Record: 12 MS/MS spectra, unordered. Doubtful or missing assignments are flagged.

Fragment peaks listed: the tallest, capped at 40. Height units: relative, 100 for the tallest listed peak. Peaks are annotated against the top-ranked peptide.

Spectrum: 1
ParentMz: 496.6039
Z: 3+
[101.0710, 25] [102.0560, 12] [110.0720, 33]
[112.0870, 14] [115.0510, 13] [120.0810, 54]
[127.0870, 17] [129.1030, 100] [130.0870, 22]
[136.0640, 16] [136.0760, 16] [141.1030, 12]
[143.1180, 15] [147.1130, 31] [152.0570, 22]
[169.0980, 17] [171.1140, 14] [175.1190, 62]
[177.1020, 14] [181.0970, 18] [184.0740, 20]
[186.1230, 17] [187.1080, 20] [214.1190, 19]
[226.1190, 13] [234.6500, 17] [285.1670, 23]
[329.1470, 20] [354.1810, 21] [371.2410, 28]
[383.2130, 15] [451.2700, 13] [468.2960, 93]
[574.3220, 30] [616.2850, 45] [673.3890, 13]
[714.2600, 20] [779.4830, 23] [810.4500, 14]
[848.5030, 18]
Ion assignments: y1 = 175.1190, y3 = 371.2410, y3++ = 186.1230, y4 = 468.2960, y4++ = 234.6500, y7 = 779.4830, b2 = 214.1190, y4-NH3 = 451.2700, y8-H3PO4 = 848.5030, Imm-R-NH3 = 112.0870
Best hit: VNSLKS[+79.9663]PTLPPVR (90%) / VNS[+79.9663]LKSPTLPPVR (5%)
These differ only in where the modification sits.
Backbone bonds with an ion: 5 of 12
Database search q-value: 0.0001
Organism: Neurospora crassa
Stretches of unproven order: V1-N2, S3-S6, P7-L9, P11-V12

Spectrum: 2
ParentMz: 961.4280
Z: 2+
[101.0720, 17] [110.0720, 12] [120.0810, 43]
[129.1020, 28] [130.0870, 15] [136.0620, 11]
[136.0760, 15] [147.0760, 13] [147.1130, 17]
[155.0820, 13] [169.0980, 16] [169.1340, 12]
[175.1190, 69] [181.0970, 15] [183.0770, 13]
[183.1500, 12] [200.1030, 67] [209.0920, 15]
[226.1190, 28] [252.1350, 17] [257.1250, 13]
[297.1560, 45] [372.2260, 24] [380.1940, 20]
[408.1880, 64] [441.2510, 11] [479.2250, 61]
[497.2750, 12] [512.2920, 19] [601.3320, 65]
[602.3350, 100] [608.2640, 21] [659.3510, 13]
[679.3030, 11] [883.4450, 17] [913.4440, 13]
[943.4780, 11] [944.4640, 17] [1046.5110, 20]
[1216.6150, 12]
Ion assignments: y1 = 147.1130, y3 = 372.2260, b2 = 209.0920, b4 = 408.1880, b5 = 479.2250, b6 = 608.2640, b7 = 679.3030, y1-H2O = 129.1020, y1-NH3 = 130.0870, y6-H3PO4 = 659.3510, y8-H3PO4 = 883.4450, y9-H3PO4 = 1046.5110, y11-H3PO4 = 1216.6150, a2 = 181.0970, a3 = 252.1350, a4 = 380.1940, internal PA = 169.0980, internal AQ = 200.1030, internal PQ = 226.1190, internal PAQ = 297.1560, Imm-Q = 101.0720, Imm-H = 110.0720, Imm-F = 120.0810, Imm-Y = 136.0760
Best hit: [-17.0265]-QPAQAEAVYSHFAS[+79.9663]PQK (99%)
Backbone bonds with an ion: 7 of 16
Organism: Neurospora crassa
Stretches of unproven order: Q1-P2, A3-Q4, V8-S14, P15-Q16

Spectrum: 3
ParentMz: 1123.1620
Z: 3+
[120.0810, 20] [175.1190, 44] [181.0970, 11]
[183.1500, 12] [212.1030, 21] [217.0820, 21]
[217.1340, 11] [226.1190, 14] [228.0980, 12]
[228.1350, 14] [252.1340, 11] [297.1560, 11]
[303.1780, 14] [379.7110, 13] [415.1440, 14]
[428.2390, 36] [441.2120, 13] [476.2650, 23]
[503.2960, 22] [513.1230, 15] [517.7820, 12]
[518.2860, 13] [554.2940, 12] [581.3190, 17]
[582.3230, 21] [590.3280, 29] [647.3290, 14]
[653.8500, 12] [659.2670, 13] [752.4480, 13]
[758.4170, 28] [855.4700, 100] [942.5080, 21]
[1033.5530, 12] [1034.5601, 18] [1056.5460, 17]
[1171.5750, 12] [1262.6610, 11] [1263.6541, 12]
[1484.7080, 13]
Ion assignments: y1 = 175.1190, y2 = 303.1780, y4 = 503.2960, y5 = 590.3280, y7 = 758.4170, y7++ = 379.7110, y8 = 855.4700, y8++ = 428.2390, y9 = 942.5080, y10 = 1056.5460, y11 = 1171.5750, y15 = 1484.7080, b2 = 217.0820, b4 = 513.1230, b4-H3PO4 = 415.1440, b6-H3PO4 = 659.2670, internal LGG = 228.1350, Imm-F = 120.0810
Best hit: TDT[+79.9663]DPFGPDDSLTGSAILGGAQDNSPPASSLQR (65%) / T[+79.9663]DTDPFGPDDSLTGSAILGGAQDNSPPASSLQR (10%) / TDTDPFGPDDS[+79.9663]LTGSAILGGAQDNSPPASSLQR (5%) / TDTDPFGPDDSLTGS[+79.9663]AILGGAQDNSPPASSLQR (5%)
These differ only in where the modification sits.
Organism: Neurospora crassa

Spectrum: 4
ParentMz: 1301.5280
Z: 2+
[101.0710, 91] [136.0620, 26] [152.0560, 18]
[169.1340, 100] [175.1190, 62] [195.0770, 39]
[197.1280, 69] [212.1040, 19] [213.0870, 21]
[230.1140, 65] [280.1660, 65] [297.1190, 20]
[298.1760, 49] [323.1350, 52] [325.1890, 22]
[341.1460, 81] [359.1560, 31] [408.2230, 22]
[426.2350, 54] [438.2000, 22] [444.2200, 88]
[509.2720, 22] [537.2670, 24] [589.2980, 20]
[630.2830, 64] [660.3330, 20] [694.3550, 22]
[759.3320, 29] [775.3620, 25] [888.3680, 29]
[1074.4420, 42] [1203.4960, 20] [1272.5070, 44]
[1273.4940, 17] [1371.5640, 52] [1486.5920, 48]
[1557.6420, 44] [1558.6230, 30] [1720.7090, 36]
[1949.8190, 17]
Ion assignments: y1 = 175.1190, y4 = 444.2200, y6 = 630.2830, y7 = 759.3320, y8 = 888.3680, y10 = 1074.4420, b3 = 359.1560, y12-H3PO4 = 1272.5070, y13-H3PO4 = 1371.5640, y14-H3PO4 = 1486.5920, y15-H3PO4 = 1557.6420, y16-H3PO4 = 1720.7090, y18-H3PO4 = 1949.8190, b2-H2O = 213.0870, b3-H2O = 341.1460, b4-H2O = 438.2000, b5-H2O = 537.2670, internal PV-CO = 169.1340, internal PV = 197.1280, internal TQ-H2O = 212.1040, internal TQ = 230.1140, internal PVT-H2O = 280.1660, internal PVT = 298.1760, internal QPV = 325.1890, internal TQPV = 426.2350, internal PVTQY = 589.2980, internal PVTQYA = 660.3330, Imm-Q = 101.0710
Best hit: ETQPVTQYADVS[+79.9663]EGEEEGEGPDR (99%)
Backbone bonds with an ion: 7 of 22
Organism: Neurospora crassa
Stretches of unproven order: E1-Q3, P4-E13, G14-E15, G18-E19, G20-D22

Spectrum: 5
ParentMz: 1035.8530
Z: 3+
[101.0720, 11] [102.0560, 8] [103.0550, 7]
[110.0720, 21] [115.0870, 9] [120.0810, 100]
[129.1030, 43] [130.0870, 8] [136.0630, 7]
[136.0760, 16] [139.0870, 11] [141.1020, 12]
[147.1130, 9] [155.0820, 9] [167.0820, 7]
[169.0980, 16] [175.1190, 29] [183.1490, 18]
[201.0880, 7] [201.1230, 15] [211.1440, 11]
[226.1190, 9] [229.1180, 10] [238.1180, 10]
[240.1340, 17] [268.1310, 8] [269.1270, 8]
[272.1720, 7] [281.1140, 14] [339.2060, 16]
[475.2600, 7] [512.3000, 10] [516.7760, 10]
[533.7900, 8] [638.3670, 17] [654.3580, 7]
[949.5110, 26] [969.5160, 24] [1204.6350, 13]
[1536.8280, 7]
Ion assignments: y1 = 175.1190, y5 = 638.3670, y8 = 949.5110, y8++ = 475.2600, y11 = 1204.6350, b9 = 969.5160, b10++ = 533.7900, b12++ = 654.3580, b15 = 1536.8280, y9-H2O++ = 516.7760, b3-H2O++ = 141.1020, internal PG = 155.0820, internal AP = 169.0980, internal LP-CO = 183.1490, internal LP = 211.1440, internal AAP = 240.1340, internal PIQ = 339.2060, Imm-Q = 101.0720, Imm-E = 102.0560, Imm-H = 110.0720, Imm-F = 120.0810
Best hit: KLGHSEFGLPIQSAAPST[+79.9663]PGTPVDSTFKR (55%) / KLGHSEFGLPIQSAAPS[+79.9663]TPGTPVDSTFKR (30%)
These differ only in where the modification sits.
Organism: Neurospora crassa

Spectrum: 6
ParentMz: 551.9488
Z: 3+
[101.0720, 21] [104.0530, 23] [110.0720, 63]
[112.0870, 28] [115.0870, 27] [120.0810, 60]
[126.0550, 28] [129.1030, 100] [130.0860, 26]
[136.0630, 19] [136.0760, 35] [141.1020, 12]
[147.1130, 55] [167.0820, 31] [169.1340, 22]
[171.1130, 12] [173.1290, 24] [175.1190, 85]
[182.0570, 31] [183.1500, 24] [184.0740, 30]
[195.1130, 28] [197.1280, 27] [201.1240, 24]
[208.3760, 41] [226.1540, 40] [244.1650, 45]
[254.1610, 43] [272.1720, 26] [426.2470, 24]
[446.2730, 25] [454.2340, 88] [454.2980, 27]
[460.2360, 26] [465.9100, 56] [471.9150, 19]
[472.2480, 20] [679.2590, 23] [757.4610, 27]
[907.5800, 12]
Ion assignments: y1 = 175.1190, y4 = 446.2730, y7 = 757.4610, b6-H2O = 679.2590, Imm-Q = 101.0720, Imm-R-NH3 = 112.0870
Best hit: RSS[+79.9663]QASISPTIASIR (20%) / RS[+79.9663]SQASISPTIASIR (15%) / RSSQAS[+79.9663]ISPTIASIR (10%) / RSSQASIS[+79.9663]PTIASIR (10%)
These differ only in where the modification sits.

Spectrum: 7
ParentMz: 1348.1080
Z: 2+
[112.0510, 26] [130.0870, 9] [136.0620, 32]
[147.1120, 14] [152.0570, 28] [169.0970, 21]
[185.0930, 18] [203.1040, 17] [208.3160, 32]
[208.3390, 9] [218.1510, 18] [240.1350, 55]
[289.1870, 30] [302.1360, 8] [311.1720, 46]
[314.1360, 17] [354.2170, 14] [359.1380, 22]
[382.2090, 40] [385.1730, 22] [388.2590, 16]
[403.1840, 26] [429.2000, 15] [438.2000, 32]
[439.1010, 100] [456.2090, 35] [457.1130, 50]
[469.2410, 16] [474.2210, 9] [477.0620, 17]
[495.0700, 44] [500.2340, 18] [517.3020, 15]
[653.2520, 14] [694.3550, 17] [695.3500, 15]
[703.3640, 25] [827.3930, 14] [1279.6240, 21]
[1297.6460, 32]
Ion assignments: y1 = 147.1120, y2 = 218.1510, y3 = 289.1870, y4 = 388.2590, y5 = 517.3020, y7 = 703.3640, b2 = 203.1040, b4 = 403.1840, b5 = 474.2210, y1-NH3 = 130.0870, y14-H3PO4 = 1297.6460, b2-H2O = 185.0930, b3-H2O = 314.1360, b4-H2O = 385.1730, b5-H2O = 456.2090, internal AAP = 240.1350, internal TEA = 302.1360, internal AAPA = 311.1720, internal PAAAA = 382.2090, internal EEVA = 429.2000, internal PAAAAS = 469.2410
Best hit: TTEAAPAAAASTEQPAASS[+79.9663]AQGEEVAAK (55%) / TTEAAPAAAASTEQPAAS[+79.9663]SAQGEEVAAK (30%)
These differ only in where the modification sits.
Organism: Neurospora crassa

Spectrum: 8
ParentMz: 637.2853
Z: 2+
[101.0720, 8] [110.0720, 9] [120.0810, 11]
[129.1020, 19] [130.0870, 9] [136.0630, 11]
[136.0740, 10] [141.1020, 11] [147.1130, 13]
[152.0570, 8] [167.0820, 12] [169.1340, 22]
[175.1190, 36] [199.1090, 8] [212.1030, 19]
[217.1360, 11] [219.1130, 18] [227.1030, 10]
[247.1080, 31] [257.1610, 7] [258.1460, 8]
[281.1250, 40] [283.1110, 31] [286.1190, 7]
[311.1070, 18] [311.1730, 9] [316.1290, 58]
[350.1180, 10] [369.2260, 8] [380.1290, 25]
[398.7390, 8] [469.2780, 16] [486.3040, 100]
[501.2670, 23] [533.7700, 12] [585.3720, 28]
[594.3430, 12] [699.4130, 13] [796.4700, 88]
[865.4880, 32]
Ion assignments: y1 = 175.1190, y4 = 486.3040, y5 = 585.3720, y6 = 699.4130, y7 = 796.4700, y7++ = 398.7390, b2 = 311.1070, y4-NH3 = 469.2780, y8-H3PO4 = 865.4880, b2-CH4SO = 247.1080, b3-H3PO4 = 380.1290, a2 = 283.1110, internal PT = 199.1090, internal PN = 212.1030, internal PNV = 311.1730, Imm-Y = 136.0740
Best hit: M[+15.9949]YS[+79.9663]PNVPTLR (99%)
Backbone bonds with an ion: 6 of 9
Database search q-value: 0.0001
Organism: Neurospora crassa
Stretches of unproven order: M1-Y2, P7-L9

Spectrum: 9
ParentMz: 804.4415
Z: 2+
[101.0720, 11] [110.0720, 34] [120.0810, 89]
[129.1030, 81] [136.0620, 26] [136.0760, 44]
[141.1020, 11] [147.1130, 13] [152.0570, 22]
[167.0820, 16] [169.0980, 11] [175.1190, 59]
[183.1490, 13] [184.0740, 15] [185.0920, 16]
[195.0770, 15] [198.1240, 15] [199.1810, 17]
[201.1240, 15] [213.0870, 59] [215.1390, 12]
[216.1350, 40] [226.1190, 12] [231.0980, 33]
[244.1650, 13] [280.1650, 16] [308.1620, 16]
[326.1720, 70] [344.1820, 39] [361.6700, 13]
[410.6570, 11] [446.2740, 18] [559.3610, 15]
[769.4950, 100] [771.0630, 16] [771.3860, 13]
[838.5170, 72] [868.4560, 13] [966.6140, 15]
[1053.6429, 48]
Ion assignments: y1 = 175.1190, y4 = 446.2740, y5 = 559.3610, y7 = 769.4950, b2 = 231.0980, b3 = 344.1820, y8-H3PO4 = 838.5170, y9-H3PO4 = 966.6140, y10-H3PO4 = 1053.6429, b2-H2O = 213.0870, b3-H2O = 326.1720, internal SK-H2O = 198.1240, internal IS = 201.1240, internal TL = 215.1390, internal SK = 216.1350
Best hit: ETLISKS[+79.9663]PILSALR (99%)
Backbone bonds with an ion: 6 of 13
Organism: Neurospora crassa
Stretches of unproven order: E1-T2, I4-S7, P8-I9, S11-L13

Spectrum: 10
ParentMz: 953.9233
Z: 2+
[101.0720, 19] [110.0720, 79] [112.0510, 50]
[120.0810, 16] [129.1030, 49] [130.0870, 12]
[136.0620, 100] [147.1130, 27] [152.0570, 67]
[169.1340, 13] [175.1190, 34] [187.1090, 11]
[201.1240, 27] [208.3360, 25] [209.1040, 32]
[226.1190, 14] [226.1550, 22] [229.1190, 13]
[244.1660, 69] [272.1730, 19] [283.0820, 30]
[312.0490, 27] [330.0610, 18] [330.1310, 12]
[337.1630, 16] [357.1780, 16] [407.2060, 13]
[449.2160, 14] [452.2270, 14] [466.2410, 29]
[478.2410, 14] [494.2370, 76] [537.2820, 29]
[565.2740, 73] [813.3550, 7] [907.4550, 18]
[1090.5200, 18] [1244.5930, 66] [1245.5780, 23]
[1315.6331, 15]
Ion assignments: y1 = 147.1130, y2 = 244.1660, y9 = 907.4550, b2 = 229.1190, b3 = 357.1780, b4 = 494.2370, b5 = 565.2740, y1-H2O = 129.1030, y1-NH3 = 130.0870, y2-H2O = 226.1550, y11-H3PO4 = 1090.5200, y13-H3PO4 = 1244.5930, y14-H3PO4 = 1315.6331, a2 = 201.1240, a4 = 466.2410, a5 = 537.2820, internal HA = 209.1040, internal APG = 226.1190, internal QHA = 337.1630, Imm-Q = 101.0720, Imm-H = 110.0720, Imm-F = 120.0810
Best hit: DIQHAPGS[+79.9663]NPSSGFSTPK (85%)
Backbone bonds with an ion: 7 of 17
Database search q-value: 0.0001
Organism: Neurospora crassa
Stretches of unproven order: D1-I2, P6-N9, P10-T16

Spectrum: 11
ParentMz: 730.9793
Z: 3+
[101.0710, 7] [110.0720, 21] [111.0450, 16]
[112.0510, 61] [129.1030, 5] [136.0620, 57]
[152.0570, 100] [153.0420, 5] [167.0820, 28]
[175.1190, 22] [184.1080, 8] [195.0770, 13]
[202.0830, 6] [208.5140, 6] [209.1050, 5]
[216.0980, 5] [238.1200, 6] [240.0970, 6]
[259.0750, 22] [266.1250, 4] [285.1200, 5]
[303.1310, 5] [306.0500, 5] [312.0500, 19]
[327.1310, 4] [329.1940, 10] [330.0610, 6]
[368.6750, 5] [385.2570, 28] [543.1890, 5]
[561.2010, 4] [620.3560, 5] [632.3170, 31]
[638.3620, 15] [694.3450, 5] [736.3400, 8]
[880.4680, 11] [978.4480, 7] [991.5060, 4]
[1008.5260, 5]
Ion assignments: y1 = 175.1190, y3 = 385.2570, y6 = 736.3400, y6++ = 368.6750, y9 = 978.4480, b2 = 259.0750, b5 = 561.2010, y6-H3PO4 = 638.3620, y9-H3PO4 = 880.4680, y10-H3PO4 = 1008.5260, b2-CH4SO = 195.0770, b5-H2O = 543.1890, internal SNT-H2O = 285.1200, internal SNT = 303.1310, Imm-Q = 101.0710, Imm-H = 110.0720
Best hit: [-17.0265]-QM[+15.9949]SNTQSTAHQGNAPSS[+79.9663]PLR (75%) / [-17.0265]-QM[+15.9949]SNTQSTAHQGNAPS[+79.9663]SPLR (15%)
These differ only in where the modification sits.
Organism: Neurospora crassa

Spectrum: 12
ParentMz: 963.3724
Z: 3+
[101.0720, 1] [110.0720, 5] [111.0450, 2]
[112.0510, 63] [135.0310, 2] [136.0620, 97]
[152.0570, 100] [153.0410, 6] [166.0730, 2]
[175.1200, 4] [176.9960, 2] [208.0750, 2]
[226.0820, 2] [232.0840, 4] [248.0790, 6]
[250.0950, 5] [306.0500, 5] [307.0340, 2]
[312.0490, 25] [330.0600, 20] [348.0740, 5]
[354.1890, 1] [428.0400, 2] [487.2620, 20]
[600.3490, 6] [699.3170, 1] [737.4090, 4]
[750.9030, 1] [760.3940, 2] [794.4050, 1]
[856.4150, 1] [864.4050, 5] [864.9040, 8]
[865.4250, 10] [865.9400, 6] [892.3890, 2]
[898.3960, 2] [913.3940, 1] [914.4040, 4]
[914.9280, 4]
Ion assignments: y1 = 175.1200, y4 = 487.2620, y5 = 600.3490, y6 = 737.4090, b6-H3PO4 = 699.3170, Imm-Q = 101.0720, Imm-H = 110.0720
Best hit: DT[+79.9663]QESRPESENDS[+79.9663]GDDTQHLPQSR (15%) / DT[+79.9663]QESRPES[+79.9663]ENDSGDDTQHLPQSR (10%) / DTQES[+79.9663]RPESENDS[+79.9663]GDDTQHLPQSR (10%) / DT[+79.9663]QESRPESENDSGDDT[+79.9663]QHLPQSR (5%)
These differ only in where the modification sits.

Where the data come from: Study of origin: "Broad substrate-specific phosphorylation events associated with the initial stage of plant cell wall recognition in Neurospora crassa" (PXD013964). Sample from Neurospora crassa. Peptides were produced with trypsin as the protease. Acquisition was done on Q Exactive.